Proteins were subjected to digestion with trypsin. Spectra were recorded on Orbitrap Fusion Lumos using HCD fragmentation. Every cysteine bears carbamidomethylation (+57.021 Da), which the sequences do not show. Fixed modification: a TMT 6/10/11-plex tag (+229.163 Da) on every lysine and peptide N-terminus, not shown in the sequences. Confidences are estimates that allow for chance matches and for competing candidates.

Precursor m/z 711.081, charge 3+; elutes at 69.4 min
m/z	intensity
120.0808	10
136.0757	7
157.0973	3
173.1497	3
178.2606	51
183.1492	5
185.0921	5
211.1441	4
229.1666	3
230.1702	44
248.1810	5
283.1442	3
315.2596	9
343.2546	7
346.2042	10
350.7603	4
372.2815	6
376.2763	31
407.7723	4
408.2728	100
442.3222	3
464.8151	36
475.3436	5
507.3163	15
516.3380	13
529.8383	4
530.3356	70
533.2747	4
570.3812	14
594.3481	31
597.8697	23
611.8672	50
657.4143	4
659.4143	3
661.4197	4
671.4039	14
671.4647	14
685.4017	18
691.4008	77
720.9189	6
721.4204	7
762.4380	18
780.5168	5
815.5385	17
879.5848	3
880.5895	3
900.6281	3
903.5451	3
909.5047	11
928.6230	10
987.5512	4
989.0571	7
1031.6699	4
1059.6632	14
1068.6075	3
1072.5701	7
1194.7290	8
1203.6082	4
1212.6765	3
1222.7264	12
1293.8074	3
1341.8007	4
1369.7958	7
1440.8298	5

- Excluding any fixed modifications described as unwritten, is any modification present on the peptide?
  No.

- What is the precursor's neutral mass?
  Using (m/z − 1.00728) × 3, the mass is 2130.221 Da.

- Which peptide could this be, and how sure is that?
  IKDIMYFAPSMK (prob. 0.99)

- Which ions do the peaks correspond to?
  120.0808: imm(F)
136.0757: imm(Y)
157.0973: internal-PS-CO
185.0921: internal-PS
230.1702: cleaved tag
315.2596: a(1)
343.2546: b(1)
346.2042: y(4)++
350.7603: b(2)++
376.2763: y(1)
408.2728: b(3)++
464.8151: b(4)++
507.3163: y(2)
530.3356: b(5)++
594.3481: y(3)
611.8672: b(6)++
685.4017: b(7)++
691.4008: y(4)
720.9189: b(8)++
721.4204: b(8)++ M+1
762.4380: y(5)
815.5385: b(3)
900.6281: a(4)
909.5047: y(6)
928.6230: b(4)
1031.6699: a(5)
1059.6632: b(5)
1072.5701: y(7)
1194.7290: a(6)
1203.6082: y(8)
1222.7264: b(6)
1341.8007: a(7)
1369.7958: b(7)
1440.8298: b(8)
Apparently also in the isolation window: VIQPLVQQPILPVVK, 3+, precursor 710.47. Ions: b(2) 442.3222, y(2) 475.3436, b(3) 570.3812, y(4) 671.4647, b(5) 780.5168, b(6) 879.5848